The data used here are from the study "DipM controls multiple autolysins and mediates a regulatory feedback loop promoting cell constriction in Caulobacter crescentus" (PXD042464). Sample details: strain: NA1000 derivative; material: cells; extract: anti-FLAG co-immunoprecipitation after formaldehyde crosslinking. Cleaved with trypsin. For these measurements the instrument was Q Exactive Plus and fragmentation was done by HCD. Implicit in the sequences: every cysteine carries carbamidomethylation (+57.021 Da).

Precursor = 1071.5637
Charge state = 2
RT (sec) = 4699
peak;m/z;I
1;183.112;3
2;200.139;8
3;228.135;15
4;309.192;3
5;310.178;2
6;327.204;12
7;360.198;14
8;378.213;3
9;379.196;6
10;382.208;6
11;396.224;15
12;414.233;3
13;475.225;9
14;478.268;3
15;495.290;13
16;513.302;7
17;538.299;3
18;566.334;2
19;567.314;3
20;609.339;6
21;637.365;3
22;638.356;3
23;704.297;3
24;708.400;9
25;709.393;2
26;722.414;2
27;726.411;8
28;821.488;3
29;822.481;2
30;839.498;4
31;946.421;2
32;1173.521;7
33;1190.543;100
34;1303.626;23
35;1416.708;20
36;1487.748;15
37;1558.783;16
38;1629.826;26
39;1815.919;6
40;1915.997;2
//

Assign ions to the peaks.
  360.198 y(3) +ANR
  475.225 y(4) +D
  704.297 y(6) +ND
  946.421 y(8) +LE
  1190.543 y(10) +PF
  1303.626 y(11) +I
  1416.708 y(12) +L
  1487.748 y(13) +A
  1558.783 y(14) +A
  1629.826 y(15) +A
  1815.919 y(17) +SV
  228.135 b(2) +QV
  327.204 b(3) +V
  414.233 b(4) +S
  513.302 b(5) +V
  726.411 b(8) +AAA
  839.498 b(9) +L
  1173.521 y(10)-NH3
  309.192 b(3)-H2O
  310.178 b(3)-NH3
  396.224 b(4)-H2O
  495.290 b(5)-H2O
  566.334 b(6)-H2O
  567.314 b(6)-NH3
  637.365 b(7)-H2O
  708.400 b(8)-H2O
  709.393 b(8)-NH3
  821.488 b(9)-H2O
  200.139 a(2)

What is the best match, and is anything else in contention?
* QVVSVAAALIPFLENDDANR	0.99

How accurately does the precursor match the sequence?
The m/z calculates to 1071.5631, so the error is +0.5 ppm.

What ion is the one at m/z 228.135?
The signal at m/z 228.135 is annotated b(2): the first 2 residues (QV), charge 1+.

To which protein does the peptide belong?
DNA-directed RNA polymerase subunit beta (rpoB, B8GZW7), residues 666 to 685.

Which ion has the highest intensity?
m/z 1190.543 is y(10): the last 10 residues (PFLENDDANR), charge 1+.